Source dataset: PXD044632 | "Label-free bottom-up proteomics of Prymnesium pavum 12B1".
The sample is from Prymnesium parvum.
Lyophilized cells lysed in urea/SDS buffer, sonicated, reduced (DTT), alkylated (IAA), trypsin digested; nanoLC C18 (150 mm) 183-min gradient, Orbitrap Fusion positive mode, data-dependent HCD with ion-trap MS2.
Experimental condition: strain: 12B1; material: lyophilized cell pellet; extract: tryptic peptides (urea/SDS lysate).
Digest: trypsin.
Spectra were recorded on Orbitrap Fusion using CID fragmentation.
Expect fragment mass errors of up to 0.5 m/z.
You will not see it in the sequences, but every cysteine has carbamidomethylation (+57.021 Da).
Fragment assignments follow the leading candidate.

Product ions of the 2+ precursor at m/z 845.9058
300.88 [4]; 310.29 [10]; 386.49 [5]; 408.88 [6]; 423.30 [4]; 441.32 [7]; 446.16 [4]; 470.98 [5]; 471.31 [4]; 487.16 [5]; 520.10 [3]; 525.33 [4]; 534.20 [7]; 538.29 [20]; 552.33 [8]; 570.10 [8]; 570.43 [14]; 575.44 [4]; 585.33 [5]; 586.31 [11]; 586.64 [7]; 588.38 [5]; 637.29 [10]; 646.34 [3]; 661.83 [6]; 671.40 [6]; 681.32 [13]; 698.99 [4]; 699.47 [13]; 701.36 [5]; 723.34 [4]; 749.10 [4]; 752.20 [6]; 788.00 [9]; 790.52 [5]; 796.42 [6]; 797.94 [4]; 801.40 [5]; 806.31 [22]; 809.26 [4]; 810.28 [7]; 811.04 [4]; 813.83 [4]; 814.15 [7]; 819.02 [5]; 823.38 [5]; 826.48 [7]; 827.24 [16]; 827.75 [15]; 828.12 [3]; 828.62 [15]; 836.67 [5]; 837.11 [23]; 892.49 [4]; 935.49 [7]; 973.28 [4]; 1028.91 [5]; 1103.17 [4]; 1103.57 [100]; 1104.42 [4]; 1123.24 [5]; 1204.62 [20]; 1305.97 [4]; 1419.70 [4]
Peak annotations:
  446.16 y4
  575.44 y5 +E
  806.31 y8 +GSS
  935.49 y9 +E
  1103.57 y11 +PA
  552.33 y11 2+
  1204.62 y12 +T
  1419.70 y14 +NT
  487.16 b5
  588.38 b6 +T
  570.43 b6-H2O
  837.11 p-H2O 2+
  1104.42 y11 isotope
Sequence: ATVNTTPAEGSSELEGK [very high, 99%]
Modified residues: none
Chemical formula: C69H115N19O30
Monoisotopic mass: 1689.8057 Da
Precursor error: -5.1 ppm
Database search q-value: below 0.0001
Source protein: PH domain-containing protein (AB1Y20_014403, A0AB34IEW4)
Taxon: Prymnesium parvum
Observed mass: 1689.797 Da